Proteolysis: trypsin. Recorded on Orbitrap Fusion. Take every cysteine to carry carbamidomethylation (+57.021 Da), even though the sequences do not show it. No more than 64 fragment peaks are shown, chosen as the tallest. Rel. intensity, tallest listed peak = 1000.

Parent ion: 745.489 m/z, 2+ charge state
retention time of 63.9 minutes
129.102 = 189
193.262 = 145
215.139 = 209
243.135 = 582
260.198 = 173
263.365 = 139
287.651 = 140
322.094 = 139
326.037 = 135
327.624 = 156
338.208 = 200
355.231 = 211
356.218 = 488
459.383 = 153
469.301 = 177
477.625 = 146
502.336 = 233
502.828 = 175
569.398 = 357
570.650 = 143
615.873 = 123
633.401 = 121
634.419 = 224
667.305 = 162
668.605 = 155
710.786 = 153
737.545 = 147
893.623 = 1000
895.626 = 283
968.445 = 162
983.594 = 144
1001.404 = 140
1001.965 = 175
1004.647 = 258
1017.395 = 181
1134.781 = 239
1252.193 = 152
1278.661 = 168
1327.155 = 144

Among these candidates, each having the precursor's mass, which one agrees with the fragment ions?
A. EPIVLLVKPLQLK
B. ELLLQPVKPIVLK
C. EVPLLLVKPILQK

B

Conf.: 99%
Explained peaks: 260.198 [y2], 569.398 [y5], 893.623 [y8], 1134.781 [y10], 243.135 [b2], 356.218 [b3], 469.301 [b4], 129.102 [y1-H2O], 1004.647 [y9-NH3], 502.828 [y9-NH3(2+)], 338.208 [b3-H2O], 215.139 [a2]